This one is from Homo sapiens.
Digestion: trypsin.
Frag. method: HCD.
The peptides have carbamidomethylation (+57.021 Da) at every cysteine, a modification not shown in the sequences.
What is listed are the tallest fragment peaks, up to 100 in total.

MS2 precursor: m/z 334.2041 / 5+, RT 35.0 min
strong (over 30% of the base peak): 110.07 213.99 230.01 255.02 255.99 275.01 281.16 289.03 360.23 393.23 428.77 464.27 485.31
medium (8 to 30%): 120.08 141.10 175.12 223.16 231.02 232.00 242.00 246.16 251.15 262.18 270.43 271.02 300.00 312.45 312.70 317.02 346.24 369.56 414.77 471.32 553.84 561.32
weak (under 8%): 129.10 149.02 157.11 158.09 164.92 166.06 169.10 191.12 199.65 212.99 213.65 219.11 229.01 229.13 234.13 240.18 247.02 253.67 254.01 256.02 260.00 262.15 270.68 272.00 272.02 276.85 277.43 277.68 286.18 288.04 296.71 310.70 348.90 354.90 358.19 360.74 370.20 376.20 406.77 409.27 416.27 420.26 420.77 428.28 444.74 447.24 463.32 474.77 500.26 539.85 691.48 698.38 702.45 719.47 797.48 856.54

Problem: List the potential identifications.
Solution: RRLPPVHIHPAFAR
Confidence: 99%

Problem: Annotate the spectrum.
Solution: {"b7²⁺": 428.77, "imm H": 110.07, "y3": 393.23, "y4": 464.27, "b8²⁺": 485.31, "y5²⁺": 281.16, "b4²⁺": 262.18, "b9³⁺": 369.56, "y5": 561.32, "y1": 175.12, "y2": 246.16, "imm F": 120.08, "internal-PA-CO": 141.10, "b9²⁺": 553.84, "internal-HI-CO": 223.16, "internal-HI": 251.15, "y6": 698.38, "internal-PA": 169.10, "b3²⁺": 213.65, "b6": 719.47, "b5²⁺": 310.70, "y2-NH3": 229.13, "y8²⁺": 474.77, "y3-NH3": 376.20, "b7-NH3²⁺": 420.26, "b3-NH3": 409.27, "b6-NH3": 702.45, "internal-AF-CO": 191.12, "b2²⁺": 157.11, "internal-AF": 219.11, "a6": 691.48, "y1-NH3": 158.09, "y4-NH3": 447.24, "b7": 856.54, "b7³⁺": 286.18, "b4-NH3²⁺": 253.67}

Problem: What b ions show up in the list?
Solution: b2, b3, b4, b5, b6, b7, b8 and b9.